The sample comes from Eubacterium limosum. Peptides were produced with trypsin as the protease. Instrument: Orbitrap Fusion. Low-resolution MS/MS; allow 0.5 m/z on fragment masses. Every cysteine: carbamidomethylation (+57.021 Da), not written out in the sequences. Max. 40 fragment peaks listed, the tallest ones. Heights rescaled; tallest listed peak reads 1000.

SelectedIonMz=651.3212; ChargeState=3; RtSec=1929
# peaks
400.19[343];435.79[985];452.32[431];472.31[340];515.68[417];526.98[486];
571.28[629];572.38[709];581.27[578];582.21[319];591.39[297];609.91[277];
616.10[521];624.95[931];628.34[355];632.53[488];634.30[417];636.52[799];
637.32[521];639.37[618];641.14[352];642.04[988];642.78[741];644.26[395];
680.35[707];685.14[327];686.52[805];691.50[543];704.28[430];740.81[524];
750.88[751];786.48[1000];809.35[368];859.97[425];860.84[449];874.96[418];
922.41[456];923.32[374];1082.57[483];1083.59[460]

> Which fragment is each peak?
* 452.32 = y4
* 581.27 = y5 +E
* 680.35 = y6 +V
* 809.35 = y7 +E
* 922.41 = y8 +L
* 1082.57 = y9 +C
* 634.30 = y11^2 +NA
* 691.50 = y12^2 +N
* 740.81 = y13^2 +V
* 472.31 = b4
* 571.28 = b5 +V
* 435.79 = b8^2 +NNA
* 515.68 = b9^2 +C
* 572.38 = b10^2 +L
* 686.52 = b12^2 +EV
* 750.88 = b13^2 +E
* 786.48 = b14^2 +A
* 859.97 = b15^2 +F

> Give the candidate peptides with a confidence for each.
TQEIVNNACLEVEAFSK, very strong

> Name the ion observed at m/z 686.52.
Ion b12^2 is the peak at m/z 686.52: the first 12 residues (TQEIVNNACLEV), charge 2+.

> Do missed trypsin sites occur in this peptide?
None present.

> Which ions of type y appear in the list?
y4, y5, y6, y7, y8, y9, y11, y12 and y13.